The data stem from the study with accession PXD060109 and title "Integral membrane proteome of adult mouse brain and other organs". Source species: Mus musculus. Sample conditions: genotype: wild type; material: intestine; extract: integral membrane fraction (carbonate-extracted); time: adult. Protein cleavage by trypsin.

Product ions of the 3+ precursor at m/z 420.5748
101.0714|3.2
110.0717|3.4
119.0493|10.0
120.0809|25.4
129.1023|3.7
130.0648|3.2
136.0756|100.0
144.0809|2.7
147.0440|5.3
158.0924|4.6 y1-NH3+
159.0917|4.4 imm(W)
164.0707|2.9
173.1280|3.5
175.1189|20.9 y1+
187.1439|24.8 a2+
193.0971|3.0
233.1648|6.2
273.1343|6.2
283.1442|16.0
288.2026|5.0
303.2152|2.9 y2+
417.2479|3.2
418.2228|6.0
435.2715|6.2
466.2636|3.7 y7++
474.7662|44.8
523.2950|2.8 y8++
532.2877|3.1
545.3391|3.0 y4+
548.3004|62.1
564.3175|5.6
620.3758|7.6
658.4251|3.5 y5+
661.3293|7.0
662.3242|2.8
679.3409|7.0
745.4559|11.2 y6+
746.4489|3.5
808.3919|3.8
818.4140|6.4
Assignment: TINWSLLEKR
Match confidence: high
PTMs: none
Formula: C57H94N16O16
Theoretical neutral mass: 1258.7034 Da
Intensity explained: 18%
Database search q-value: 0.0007
Protein match: Protein kinase C delta type (Prkcd, P28867)
Location: 603-612
Taxon: Mus musculus
Order not fixed by the main ion series: T1-I2, L7-E8